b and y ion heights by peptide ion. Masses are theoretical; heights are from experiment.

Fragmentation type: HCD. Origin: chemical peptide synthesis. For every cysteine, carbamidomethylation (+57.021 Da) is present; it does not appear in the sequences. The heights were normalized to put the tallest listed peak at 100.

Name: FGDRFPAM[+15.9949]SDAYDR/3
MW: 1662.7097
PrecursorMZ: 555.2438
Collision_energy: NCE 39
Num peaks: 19
175.119 84 y(1)
205.097 5 b(2)
238.616 1 b(4)++
290.146 14 y(2)
320.124 1 b(3)
360.677 8 b(6)++
396.195 4 b(7)++
453.209 29 y(3)
476.225 52 b(4)
524.246 100 y(4)
606.261 2 b(11)++
623.294 40 b(5)
639.273 30 y(5)
720.346 3 b(6)
726.305 54 y(6)
758.828 5 y(13)++
791.383 46 b(7)
873.341 5 y(7)
944.378 2 y(8)

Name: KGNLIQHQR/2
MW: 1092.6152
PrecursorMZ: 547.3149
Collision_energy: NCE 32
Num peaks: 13
175.119 68 y(1)
303.178 19 y(2)
413.251 16 b(4)
440.236 39 y(3)
454.757 19 y(7)++
460.259 70 b(8)++
483.267 25 y(8)++
568.295 65 y(4)
681.379 68 y(5)
794.463 33 y(6)
908.506 37 y(7)
919.511 21 b(8)
965.528 100 y(8)

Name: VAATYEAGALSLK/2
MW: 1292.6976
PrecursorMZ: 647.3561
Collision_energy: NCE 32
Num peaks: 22
147.113 8 y(1)
171.113 100 b(2)
242.150 34 b(3)
260.197 8 y(2)
343.198 12 b(4)
347.229 25 y(3)
460.313 15 y(4)
476.261 6 y(9)++
506.261 2 b(5)
526.785 2 y(10)++
531.350 9 y(5)
588.372 43 y(6)
635.304 2 b(6)
659.409 65 y(7)
706.341 2 b(7)
763.362 1 b(8)
788.451 69 y(8)
834.399 1 b(9)
951.515 72 y(9)
1052.562 45 y(10)
1123.599 45 y(11)
1194.636 15 y(12)

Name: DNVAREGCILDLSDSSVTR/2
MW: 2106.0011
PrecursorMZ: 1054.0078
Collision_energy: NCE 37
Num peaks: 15
175.119 75 y(1)
230.077 76 b(2)
276.167 19 y(2)
329.146 28 b(3)
549.299 100 y(5)
751.358 15 y(7)
864.442 75 y(8)
979.469 20 y(9)
996.494 31 y(18)++
1015.463 16 b(9)
1092.553 25 y(10)
1128.547 37 b(10)
1243.574 78 b(11)
1422.689 16 y(13)
1558.717 34 b(14)

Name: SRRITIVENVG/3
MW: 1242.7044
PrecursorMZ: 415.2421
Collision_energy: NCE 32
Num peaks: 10
175.108 3 y(2)
200.624 1 b(3)++
307.690 5 b(5)++
364.232 12 b(6)++
413.767 21 b(7)++
478.288 71 b(8)++
535.309 100 b(9)++
727.457 2 b(6)
826.526 2 b(7)
955.568 3 b(8)

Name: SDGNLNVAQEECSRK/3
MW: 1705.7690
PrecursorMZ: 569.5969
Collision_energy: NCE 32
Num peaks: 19
147.113 25 y(1)
203.066 61 b(2)
260.088 12 b(3)
390.246 10 y(3)
468.714 11 y(7)++
504.232 88 y(8)++
550.277 21 y(4)
553.767 44 y(9)++
610.788 100 y(10)++
667.330 63 y(11)++
679.319 33 y(5)
724.352 26 y(12)++
752.862 84 y(13)++
808.362 48 y(6)
810.376 19 y(14)++
936.420 42 y(7)
1007.457 59 y(8)
1106.526 18 y(9)
1220.569 11 y(10)